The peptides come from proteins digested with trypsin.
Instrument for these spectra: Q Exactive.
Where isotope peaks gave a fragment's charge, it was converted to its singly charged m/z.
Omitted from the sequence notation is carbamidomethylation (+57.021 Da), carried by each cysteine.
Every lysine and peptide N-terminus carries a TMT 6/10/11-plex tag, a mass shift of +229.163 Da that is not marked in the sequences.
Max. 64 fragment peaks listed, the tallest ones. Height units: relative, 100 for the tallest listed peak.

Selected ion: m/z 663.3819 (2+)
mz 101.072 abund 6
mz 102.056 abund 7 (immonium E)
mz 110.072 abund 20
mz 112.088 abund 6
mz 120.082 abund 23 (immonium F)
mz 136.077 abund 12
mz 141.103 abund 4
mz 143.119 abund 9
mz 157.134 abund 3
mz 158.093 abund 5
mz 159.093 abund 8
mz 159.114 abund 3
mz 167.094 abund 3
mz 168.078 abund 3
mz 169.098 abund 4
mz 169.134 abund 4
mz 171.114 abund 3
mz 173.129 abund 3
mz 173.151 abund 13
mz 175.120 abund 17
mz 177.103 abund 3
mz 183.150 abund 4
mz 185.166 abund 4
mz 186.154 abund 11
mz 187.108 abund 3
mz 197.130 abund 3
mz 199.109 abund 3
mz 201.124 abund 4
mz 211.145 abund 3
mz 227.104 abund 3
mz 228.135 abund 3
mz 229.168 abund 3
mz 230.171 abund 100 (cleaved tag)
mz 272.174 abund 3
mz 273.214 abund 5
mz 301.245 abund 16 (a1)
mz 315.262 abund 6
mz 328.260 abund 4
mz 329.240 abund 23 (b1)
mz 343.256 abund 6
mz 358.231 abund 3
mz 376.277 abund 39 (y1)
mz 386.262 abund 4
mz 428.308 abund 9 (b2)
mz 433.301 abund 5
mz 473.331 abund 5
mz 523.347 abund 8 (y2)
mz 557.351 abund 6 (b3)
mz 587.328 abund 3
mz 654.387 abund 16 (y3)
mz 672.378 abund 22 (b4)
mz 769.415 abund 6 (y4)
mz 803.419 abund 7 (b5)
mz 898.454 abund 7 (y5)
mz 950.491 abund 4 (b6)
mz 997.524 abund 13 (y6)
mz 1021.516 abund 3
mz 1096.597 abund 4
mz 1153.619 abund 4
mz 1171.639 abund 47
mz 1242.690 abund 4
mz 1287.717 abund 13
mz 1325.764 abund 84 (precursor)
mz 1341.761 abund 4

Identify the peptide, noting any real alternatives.
VVEDMFK
P(correct): 0.99

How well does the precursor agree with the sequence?
Taking 663.3806 as the calculated m/z, the error equals +2.0 ppm.

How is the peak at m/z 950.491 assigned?
Peak m/z 950.491 -> b6: the first 6 residues (VVEDMF), charge 1+.